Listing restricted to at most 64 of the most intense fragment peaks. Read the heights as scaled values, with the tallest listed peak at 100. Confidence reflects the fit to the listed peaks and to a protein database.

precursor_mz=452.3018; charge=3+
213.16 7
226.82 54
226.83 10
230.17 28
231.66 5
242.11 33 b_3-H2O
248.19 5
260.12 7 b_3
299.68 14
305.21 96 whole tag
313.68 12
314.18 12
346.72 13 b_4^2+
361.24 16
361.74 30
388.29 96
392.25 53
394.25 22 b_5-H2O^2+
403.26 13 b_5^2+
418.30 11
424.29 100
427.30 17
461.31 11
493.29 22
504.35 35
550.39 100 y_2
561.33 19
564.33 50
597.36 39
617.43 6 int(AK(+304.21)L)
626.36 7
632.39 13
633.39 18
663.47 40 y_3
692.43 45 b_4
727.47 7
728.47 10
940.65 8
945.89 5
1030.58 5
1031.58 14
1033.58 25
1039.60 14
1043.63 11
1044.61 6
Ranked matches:
1. STAK(+304.21)LVK(+304.21): 0.80
Observed mass: 1353.884 Da

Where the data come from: The proteins underwent trypsin digestion. The measurements were made on Orbitrap Fusion Lumos.